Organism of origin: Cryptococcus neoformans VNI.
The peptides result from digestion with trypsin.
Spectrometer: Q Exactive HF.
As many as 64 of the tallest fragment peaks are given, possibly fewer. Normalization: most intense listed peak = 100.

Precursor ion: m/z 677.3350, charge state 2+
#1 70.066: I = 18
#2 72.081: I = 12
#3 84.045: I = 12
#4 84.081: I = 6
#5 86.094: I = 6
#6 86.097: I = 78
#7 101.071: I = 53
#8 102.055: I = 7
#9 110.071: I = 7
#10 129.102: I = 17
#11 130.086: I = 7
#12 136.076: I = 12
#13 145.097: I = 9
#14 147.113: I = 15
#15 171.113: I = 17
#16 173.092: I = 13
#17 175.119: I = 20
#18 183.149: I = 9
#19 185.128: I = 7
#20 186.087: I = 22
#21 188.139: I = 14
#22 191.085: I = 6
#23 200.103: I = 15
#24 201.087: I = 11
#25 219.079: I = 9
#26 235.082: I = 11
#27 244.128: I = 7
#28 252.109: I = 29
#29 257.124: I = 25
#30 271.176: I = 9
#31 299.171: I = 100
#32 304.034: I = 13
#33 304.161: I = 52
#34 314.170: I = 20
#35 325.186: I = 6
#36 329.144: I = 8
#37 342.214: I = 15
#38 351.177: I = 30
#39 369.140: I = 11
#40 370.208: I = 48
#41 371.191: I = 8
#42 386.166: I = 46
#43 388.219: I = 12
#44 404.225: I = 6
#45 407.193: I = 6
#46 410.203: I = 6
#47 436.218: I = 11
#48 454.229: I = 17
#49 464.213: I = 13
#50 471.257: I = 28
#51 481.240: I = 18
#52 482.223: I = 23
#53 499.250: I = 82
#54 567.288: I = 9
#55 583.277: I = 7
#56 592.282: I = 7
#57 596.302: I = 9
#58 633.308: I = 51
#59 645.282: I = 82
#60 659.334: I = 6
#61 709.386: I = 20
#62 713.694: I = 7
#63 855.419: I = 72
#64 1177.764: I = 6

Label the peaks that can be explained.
{"y(1) +R": 175.119, "y(2) +E": 304.161, "y(5) +PED": 645.282, "y(7) +PI": 855.419, "y(10)++ +QAE": 592.282, "b(2) +IG": 171.113, "b(3) +Q": 299.171, "b(4) +A": 370.208, "b(5) +E": 499.250, "b(6) +P": 596.302, "b(7) +I": 709.386, "y(10)-H2O++": 583.277, "b(5)-H2O": 481.240, "b(5)-NH3": 482.223, "a(3)": 271.176, "a(4)": 342.214, "a(5)": 471.257, "AE-CO internal": 173.092, "GQ internal": 186.087, "QA internal": 200.103, "AE internal": 201.087, "GQA internal": 257.124, "QAE internal": 329.144, "GQAE internal": 386.166, "imm P": 70.066, "imm E-H2O": 84.045, "imm L/I": 86.097, "imm Q": 101.071, "imm E": 102.055}

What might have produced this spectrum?
IGQAEPIPEDER (near certain)